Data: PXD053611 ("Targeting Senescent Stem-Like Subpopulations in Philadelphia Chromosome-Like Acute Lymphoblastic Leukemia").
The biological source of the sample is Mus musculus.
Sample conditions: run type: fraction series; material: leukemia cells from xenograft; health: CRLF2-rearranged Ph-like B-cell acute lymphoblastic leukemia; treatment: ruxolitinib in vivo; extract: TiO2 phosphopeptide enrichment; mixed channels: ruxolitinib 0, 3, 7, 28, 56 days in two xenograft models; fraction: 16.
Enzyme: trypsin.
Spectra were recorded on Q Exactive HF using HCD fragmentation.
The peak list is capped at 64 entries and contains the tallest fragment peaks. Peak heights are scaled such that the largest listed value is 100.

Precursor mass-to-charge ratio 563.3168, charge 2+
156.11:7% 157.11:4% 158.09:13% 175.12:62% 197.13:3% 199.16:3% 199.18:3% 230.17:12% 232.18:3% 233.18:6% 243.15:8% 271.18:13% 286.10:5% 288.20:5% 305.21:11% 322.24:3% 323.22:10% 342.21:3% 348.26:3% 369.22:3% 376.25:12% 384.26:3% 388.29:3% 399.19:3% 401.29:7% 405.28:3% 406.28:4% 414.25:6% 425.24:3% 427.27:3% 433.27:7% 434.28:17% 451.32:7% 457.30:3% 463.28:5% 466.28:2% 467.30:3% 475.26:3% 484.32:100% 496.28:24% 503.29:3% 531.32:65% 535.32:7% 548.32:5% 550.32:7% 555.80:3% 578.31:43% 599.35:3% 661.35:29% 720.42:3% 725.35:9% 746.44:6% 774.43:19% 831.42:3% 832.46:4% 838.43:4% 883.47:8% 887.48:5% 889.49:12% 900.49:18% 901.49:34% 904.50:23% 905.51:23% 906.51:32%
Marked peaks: y(1)-H2O (157.11); y(1)-NH3 (158.09); y(1) (175.12); y(2)-NH3 (271.18); y(2) (288.20); cleaved tag (305.21); a(1) (348.26); b(1) (376.25); y(3)-NH3 (384.26); y(3) (401.29); b(2) (463.28); y(4)-CH4SO (484.32); precursor-CH4SO++ (531.32); y(4) (548.32); a(3) (550.32); b(3) (578.31); y(5)-CH4SO (599.35); b(4)-CH4SO (661.35); b(4) (725.35); b(5)-CH4SO (774.43); b(5) (838.43)
Top candidate: [+304.2071]-ASDM[+15.9949]LIR
Confidence: 0.99
Modified residues: a TMTpro tag on the N-terminus and oxidation on M4 | Elemental formula: C41[13C]7H85N11[15N]2O15S | Calculated mass: 1124.6184 Da | Share of listed intensity explained: 55% | Protein match: RNA-binding protein 25 (Rbm25, B2RY56) | Organism: Mus musculus | Measured neutral mass: 1124.619 Da